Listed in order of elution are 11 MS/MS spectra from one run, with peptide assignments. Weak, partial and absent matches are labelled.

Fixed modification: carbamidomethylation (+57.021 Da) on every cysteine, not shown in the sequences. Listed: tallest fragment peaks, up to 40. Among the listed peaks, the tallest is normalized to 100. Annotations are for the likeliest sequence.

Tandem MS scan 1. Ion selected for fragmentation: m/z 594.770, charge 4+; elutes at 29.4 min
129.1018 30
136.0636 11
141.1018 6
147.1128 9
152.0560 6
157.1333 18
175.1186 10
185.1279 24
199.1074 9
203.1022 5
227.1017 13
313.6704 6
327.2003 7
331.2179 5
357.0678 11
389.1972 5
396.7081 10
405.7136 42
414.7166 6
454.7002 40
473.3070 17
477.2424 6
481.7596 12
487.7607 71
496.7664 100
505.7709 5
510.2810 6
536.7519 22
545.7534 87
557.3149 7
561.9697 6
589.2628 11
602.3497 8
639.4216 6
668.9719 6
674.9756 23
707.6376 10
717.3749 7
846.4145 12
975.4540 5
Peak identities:
| m/z | ion |
|---|---|
| 147.1128 | y1 +K |
| 473.3070 | y4 +PTK |
| 602.3497 | y5 +E |
| 717.3749 | y6 +D |
| 846.4145 | y7 +E |
| 975.4540 | y8 +E |
| 589.2628 | y10^2+ +DS |
| 707.6376 | y18^3+ |
| 185.1279 | b2 +IA |
| 129.1018 | y1-H2O |
| 157.1333 | a2 |
Candidate: IAAPELHKGDS[Phospho]DSEEDEPTKK
Probability: 75%
Other possibilities: IAAPELHKGDSDS[Phospho]EEDEPTKK, probability 10%

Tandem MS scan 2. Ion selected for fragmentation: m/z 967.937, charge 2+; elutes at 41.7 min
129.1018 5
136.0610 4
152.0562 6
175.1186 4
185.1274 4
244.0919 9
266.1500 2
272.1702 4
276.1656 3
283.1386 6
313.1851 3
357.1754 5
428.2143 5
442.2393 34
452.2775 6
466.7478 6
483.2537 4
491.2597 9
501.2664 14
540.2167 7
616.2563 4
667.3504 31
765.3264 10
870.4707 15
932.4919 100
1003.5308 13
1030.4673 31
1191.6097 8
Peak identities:
| m/z | ion |
|---|---|
| 175.1186 | y1 +R |
| 276.1656 | y2 +T |
| 540.2167 | y4 +PS[Phospho] |
| 765.3264 | y6 +PQ |
| 1030.4673 | y9 +PPA |
| 185.1274 | b2 +AL |
| 313.1851 | b3 +Q |
| 428.2143 | b4 +D |
| 442.2393 | y4-H3PO4 |
| 667.3504 | y6-H3PO4 |
| 932.4919 | y9-H3PO4 |
| 466.7478 | y9-H3PO4^2+ |
| 1003.5308 | y10-H3PO4 |
| 1191.6097 | y12-H3PO4 |
| 244.0919 | int. QD |
| 266.1500 | int. APP |
| 357.1754 | int. LQD |
| 491.2597 | int. PPAPQ |
Candidate: ALQDMSSTAPPAPQPS[Phospho]TR
Probability: 95%
Other possibilities: ALQDMSSTAPPAPQPST[Phospho]R, probability 5%

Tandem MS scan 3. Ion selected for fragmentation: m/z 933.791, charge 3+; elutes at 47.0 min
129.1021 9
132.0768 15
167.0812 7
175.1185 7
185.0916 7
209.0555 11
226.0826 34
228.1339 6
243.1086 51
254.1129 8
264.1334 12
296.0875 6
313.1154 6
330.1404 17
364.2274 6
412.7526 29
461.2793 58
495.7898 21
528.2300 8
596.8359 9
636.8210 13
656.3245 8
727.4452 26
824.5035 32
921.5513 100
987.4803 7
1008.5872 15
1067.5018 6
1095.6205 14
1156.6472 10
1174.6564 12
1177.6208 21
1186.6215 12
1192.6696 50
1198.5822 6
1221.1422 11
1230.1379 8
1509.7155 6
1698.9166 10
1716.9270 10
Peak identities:
| m/z | ion |
|---|---|
| 175.1185 | y1 +R |
| 727.4452 | y6 |
| 364.2274 | y6^2+ |
| 824.5035 | y7 +P |
| 412.7526 | y7^2+ |
| 921.5513 | y8 +P |
| 461.2793 | y8^2+ |
| 1008.5872 | y9 +S |
| 1095.6205 | y10 +S |
| 1192.6696 | y11 +P |
| 596.8359 | y11^2+ |
| 243.1086 | b2 +NQ |
| 330.1404 | b3 +S |
| 495.7898 | y9-H2O^2+ |
| 1174.6564 | y11-H2O |
| 1716.9270 | y17-H3PO4 |
| 1186.6215 | y23-H3PO4^2+ |
| 1230.1379 | y24-H3PO4^2+ |
| 226.0826 | b2-NH3 |
| 313.1154 | b3-NH3 |
| 1509.7155 | b15-H3PO4 |
| 167.0812 | int. SP-H2O |
| 185.0916 | int. SP |
| 528.2300 | int. PTEAE |
| 656.3245 | int. PTEAEK |
Candidate: NQSPTEAEKPASS[Phospho]SLPSSPPPQLLTR
Probability: 30%
Other possibilities: NQSPTEAEKPASSS[Phospho]LPSSPPPQLLTR, probability 30%; NQSPTEAEKPAS[Phospho]SSLPSSPPPQLLTR, probability 25%

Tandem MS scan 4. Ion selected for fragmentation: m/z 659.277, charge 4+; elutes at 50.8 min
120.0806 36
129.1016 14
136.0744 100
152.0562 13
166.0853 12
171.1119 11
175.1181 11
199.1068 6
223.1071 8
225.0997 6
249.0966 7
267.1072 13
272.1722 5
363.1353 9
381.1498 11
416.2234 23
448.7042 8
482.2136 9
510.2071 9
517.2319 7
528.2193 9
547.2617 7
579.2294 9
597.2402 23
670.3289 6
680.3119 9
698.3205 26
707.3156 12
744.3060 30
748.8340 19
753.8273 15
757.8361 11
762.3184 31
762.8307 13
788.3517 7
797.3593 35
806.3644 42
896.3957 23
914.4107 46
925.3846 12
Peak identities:
| m/z | ion |
|---|---|
| 175.1181 | y1 +R |
| 416.2234 | y4 +PGS |
| 547.2617 | y5 +M |
| 267.1072 | b2 +EH |
| 381.1498 | b3 +N |
| 528.2193 | b4 +F |
| 762.3184 | b6 +SF |
| 925.3846 | b7 +Y |
| 914.4107 | y9-H3PO4 |
| 707.3156 | y13-H3PO4^2+ |
| 757.8361 | y14-H3PO4^2+ |
| 806.3644 | y15-H3PO4^2+ |
| 249.0966 | b2-H2O |
| 363.1353 | b3-H2O |
| 510.2071 | b4-H2O |
| 597.2402 | b5-H2O |
| 744.3060 | b6-H2O |
| 171.1119 | int. PT-CO |
| 199.1068 | int. PT |
| 698.3205 | int. PTFQSH |
| 120.0806 | immonium F |
| 136.0744 | immonium Y |
Candidate: EHNFSFYPTFQSHPNSS[Phospho]MPGSR
Probability: 55%
Other possibilities: EHNFSFYPTFQSHPNS[Phospho]SMPGSR, probability 40%

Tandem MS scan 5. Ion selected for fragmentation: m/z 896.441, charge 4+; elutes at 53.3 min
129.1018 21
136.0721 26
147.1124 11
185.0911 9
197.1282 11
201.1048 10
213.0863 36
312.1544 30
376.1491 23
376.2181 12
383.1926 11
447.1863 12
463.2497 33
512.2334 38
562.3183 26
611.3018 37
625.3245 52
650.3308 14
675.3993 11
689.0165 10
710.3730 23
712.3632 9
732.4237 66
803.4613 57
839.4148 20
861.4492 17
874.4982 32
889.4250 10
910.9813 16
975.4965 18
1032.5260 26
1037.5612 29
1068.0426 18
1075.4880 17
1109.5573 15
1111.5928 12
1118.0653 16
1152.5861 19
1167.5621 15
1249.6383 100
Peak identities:
| m/z | ion |
|---|---|
| 147.1124 | y1 +K |
| 376.2181 | y3 +TQ |
| 463.2497 | y4 +S |
| 562.3183 | y5 +V |
| 675.3993 | y6 +L |
| 732.4237 | y7 +G |
| 803.4613 | y8 +A |
| 874.4982 | y9 +A |
| 1037.5612 | y10 +Y |
| 1152.5861 | y11 +D |
| 1249.6383 | y12 +P |
| 625.3245 | y12^2+ |
| 1167.5621 | b21^2+ |
| 129.1018 | y1-H2O |
| 197.1282 | b2-H3PO4 |
| 312.1544 | b3-H3PO4 |
| 383.1926 | b4-H3PO4 |
| 512.2334 | b5-H3PO4 |
| 611.3018 | b6-H3PO4 |
| 710.3730 | b7-H3PO4 |
| 839.4148 | b8-H3PO4 |
| 861.4492 | b16-H3PO4^2+ |
| 910.9813 | b17-H3PO4^2+ |
| 975.4965 | b18-H3PO4^2+ |
| 1032.5260 | b19-H3PO4^2+ |
| 1068.0426 | b20-H3PO4^2+ |
| 185.0911 | int. PD-CO |
| 213.0863 | int. PD |
| 376.1491 | int. PDY |
| 447.1863 | int. PDYA |
Candidate: T[Phospho]LDAEVVEKPAKEETVVENATPDYAAGLVSTQK
Probability: 99%

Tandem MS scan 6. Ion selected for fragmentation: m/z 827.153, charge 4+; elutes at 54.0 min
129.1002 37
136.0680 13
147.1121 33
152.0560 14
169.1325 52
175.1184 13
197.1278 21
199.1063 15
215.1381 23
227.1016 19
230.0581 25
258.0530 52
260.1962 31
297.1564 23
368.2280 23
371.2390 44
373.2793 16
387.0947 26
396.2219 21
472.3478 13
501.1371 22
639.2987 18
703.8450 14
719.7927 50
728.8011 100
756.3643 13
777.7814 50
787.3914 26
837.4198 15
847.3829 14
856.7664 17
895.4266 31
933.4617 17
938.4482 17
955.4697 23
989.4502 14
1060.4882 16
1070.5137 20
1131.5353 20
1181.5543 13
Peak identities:
| m/z | ion |
|---|---|
| 175.1184 | y1 +R |
| 371.2390 | y3 +PV |
| 639.2987 | y5 +ST[Phospho] |
| 847.3829 | y7 +AH |
| 989.4502 | y9 +AA |
| 1060.4882 | y10 +A |
| 1131.5353 | y11 +A |
| 703.8450 | y13^2+ +QF |
| 1181.5543 | y21^2+ |
| 895.4266 | y24^3+ +PPK |
| 938.4482 | y25^3+ +E |
| 297.1564 | b4 |
| 396.2219 | b5 +V |
| 368.2280 | a5 |
Candidate: AGAPVPEPPKEEQQQALEQFAAAAAHST[Phospho]PVR
Probability: 55%
Other possibilities: AGAPVPEPPKEEQQQALEQFAAAAAHS[Phospho]TPVR, probability 30%

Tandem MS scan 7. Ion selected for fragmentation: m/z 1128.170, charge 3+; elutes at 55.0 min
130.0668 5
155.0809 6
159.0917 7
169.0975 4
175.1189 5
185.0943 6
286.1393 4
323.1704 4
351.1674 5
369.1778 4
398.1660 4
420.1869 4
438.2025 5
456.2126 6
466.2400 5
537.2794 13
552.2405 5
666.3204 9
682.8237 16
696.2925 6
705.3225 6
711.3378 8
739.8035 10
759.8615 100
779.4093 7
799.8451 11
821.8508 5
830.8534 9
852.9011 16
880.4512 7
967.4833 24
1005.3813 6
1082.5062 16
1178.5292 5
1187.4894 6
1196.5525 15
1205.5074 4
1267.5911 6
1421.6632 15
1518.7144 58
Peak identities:
| m/z | ion |
|---|---|
| 175.1189 | y1 +R |
| 466.2400 | y3 +QY |
| 537.2794 | y4 +A |
| 666.3204 | y5 +E |
| 779.4093 | y6 +L |
| 880.4512 | y7 +T |
| 967.4833 | y8 +S |
| 1082.5062 | y9 +D |
| 1196.5525 | y10 +N |
| 1267.5911 | y11 +A |
| 682.8237 | y12^2+ +P |
| 1421.6632 | y13 +G |
| 711.3378 | y13^2+ |
| 1518.7144 | y14 +P |
| 759.8615 | y14^2+ |
| 852.9011 | y15^2+ +W |
| 185.0943 | b2 +SP |
| 286.1393 | b3 +T |
| 739.8035 | b13^2+ |
| 369.1778 | b4-H2O |
| 456.2126 | b5-H3PO4 |
| 830.8534 | b15-H2O^2+ |
| 155.0809 | int. PG |
| 169.0975 | int. PA |
| 323.1704 | int. PGPA |
| 398.1660 | int. PAND |
| 552.2405 | int. PGPAND |
| 159.0917 | immonium W |
Candidate: SPTTS[Phospho]PIYHNGQDLSWPGPANDSTLEAQYR
Probability: 75%
Other possibilities: SPTTSPIY[Phospho]HNGQDLSWPGPANDSTLEAQYR, probability 10%; SPTT[Phospho]SPIYHNGQDLSWPGPANDSTLEAQYR, probability 10%

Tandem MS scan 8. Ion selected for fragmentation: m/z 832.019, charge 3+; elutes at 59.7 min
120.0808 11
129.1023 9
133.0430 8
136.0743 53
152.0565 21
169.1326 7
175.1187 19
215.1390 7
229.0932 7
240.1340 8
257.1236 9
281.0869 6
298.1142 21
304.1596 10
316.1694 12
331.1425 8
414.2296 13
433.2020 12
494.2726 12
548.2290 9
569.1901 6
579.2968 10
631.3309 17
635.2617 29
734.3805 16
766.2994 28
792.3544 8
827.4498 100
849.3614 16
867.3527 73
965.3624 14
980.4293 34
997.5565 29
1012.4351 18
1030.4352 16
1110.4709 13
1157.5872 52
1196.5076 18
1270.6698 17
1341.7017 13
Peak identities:
| m/z | ion |
|---|---|
| 175.1187 | y1 +R |
| 304.1596 | y2 +E |
| 433.2020 | y3 +E |
| 548.2290 | y4 +D |
| 635.2617 | y5 +S |
| 766.2994 | y6 +M |
| 867.3527 | y7 +T |
| 980.4293 | y8 +I |
| 1196.5076 | y10 +SE |
| 965.3624 | b9 |
| 1030.4352 | b10-H3PO4 |
| 136.0743 | immonium Y |
Candidate: [Gln->pyro-Glu]-QTS[Phospho]KGEDVGYVASEITMSDEER
Probability: 55%
Other possibilities: [Gln->pyro-Glu]-QT[Phospho]SKGEDVGYVASEITMSDEER, probability 35%; [Gln->pyro-Glu]-QTSKGEDVGY[Phospho]VASEITMSDEER, probability 5%

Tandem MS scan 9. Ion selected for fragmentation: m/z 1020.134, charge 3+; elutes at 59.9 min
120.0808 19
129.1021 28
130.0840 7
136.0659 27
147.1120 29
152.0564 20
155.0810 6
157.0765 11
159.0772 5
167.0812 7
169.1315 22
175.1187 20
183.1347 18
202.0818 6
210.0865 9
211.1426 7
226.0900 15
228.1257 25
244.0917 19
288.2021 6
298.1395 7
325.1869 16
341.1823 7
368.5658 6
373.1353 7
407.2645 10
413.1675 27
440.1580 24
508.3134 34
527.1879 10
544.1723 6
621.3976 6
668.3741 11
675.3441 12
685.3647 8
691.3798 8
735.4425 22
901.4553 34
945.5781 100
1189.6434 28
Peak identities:
| m/z | ion |
|---|---|
| 147.1120 | y1 +K |
| 407.2645 | y3 +FI |
| 508.3134 | y4 +T |
| 621.3976 | y5 +L |
| 735.4425 | y6 +N |
| 945.5781 | y8 +PL |
| 1189.6434 | y10 +DE |
| 159.0772 | b2 +AS |
| 129.1021 | y1-H2O |
| 130.0840 | y1-NH3 |
| 341.1823 | b4-H2O |
| 325.1869 | int. PLN |
| 120.0808 | immonium F |
Candidate: ASSISLDHNS[Phospho]VSSSSENSDEPLNLTFIK
Probability: 15%
Other possibilities: ASS[Phospho]ISLDHNSVSSSSENSDEPLNLTFIK, probability 10%; ASSISLDHNSVS[Phospho]SSSENSDEPLNLTFIK, probability 10%; ASSISLDHNSVSSSS[Phospho]ENSDEPLNLTFIK, probability 10%

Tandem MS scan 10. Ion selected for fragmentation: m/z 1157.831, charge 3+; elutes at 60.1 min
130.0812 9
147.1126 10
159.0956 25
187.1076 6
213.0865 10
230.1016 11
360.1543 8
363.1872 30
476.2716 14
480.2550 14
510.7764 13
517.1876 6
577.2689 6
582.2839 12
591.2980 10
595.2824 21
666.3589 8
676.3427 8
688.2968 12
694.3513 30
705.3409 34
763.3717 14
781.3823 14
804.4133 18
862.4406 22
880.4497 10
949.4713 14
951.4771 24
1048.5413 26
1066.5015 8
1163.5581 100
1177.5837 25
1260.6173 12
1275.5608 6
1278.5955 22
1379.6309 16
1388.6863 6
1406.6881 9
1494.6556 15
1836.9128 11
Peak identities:
| m/z | ion |
|---|---|
| 147.1126 | y1 +K |
| 363.1872 | y3 +SE |
| 476.2716 | y4 +I |
| 591.2980 | y5 +D |
| 705.3409 | y6 +N |
| 804.4133 | y7 +V |
| 951.4771 | y8 +F |
| 1066.5015 | y9 +D |
| 1163.5581 | y10 +P |
| 582.2839 | y10^2+ |
| 1278.5955 | y11 +D |
| 1379.6309 | y12 +T |
| 1494.6556 | y13 +D |
| 187.1076 | b2 +SV |
| 480.2550 | b5 +VGH |
| 595.2824 | b6 +D |
| 694.3513 | b7 +V |
| 781.3823 | b8 +S |
| 880.4497 | b9 +V |
| 1275.5608 | b12 +S[Phospho]VE |
| 577.2689 | b6-H2O |
| 676.3427 | b7-H2O |
| 763.3717 | b8-H2O |
| 862.4406 | b9-H2O |
| 949.4713 | b10-H3PO4 |
| 1048.5413 | b11-H3PO4 |
| 1177.5837 | b12-H3PO4 |
| 1406.6881 | b14-H3PO4 |
| 666.3589 | a7 |
| 213.0865 | int. DP |
| 360.1543 | int. PDF |
| 688.2968 | int. PDFVND |
Candidate: SVVGHDVSVS[Phospho]VETQGDDWDTDPDFVNDISEK
Probability: 98%

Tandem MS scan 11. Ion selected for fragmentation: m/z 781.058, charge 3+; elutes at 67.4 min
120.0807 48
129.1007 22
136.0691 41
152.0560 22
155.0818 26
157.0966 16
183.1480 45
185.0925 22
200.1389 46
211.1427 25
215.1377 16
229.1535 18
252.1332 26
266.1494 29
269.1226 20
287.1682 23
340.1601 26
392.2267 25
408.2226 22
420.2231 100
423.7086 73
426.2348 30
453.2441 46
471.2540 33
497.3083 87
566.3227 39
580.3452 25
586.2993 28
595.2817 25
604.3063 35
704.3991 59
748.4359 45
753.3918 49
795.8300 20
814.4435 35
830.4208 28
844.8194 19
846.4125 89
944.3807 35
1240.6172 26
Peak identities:
| m/z | ion |
|---|---|
| 595.2817 | y5 |
| 944.3807 | y8 +PAT[Phospho] |
| 471.2540 | b6 |
| 129.1007 | y1-H2O |
| 200.1389 | y2-H2O |
| 287.1682 | y3-H3PO4 |
| 497.3083 | y5-H3PO4 |
| 846.4125 | y8-H3PO4 |
| 423.7086 | y8-H3PO4^2+ |
| 1240.6172 | y12-H3PO4 |
| 753.3918 | y15-H3PO4^2+ |
| 830.4208 | y17-H3PO4^2+ |
| 269.1226 | b4-H2O |
| 340.1601 | b5-H2O |
| 453.2441 | b6-H2O |
| 566.3227 | b7-H2O |
| 155.0818 | int. PG |
| 157.0966 | int. PS-CO |
| 183.1480 | int. LP-CO |
| 185.0925 | int. PS |
| 211.1427 | int. LP |
| 252.1332 | int. PGP |
| 266.1494 | int. PPA |
| 420.2231 | int. PGPPA |
Candidate: AGGTALLPGPPAPSPLPAT[Phospho]PLS[Phospho]AK
Probability: 90%

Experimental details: The biological source of the sample is Homo sapiens. The sample: material: cancer cell line. Cleavage enzyme: trypsin. Mass spectrometer used: Q Exactive Plus.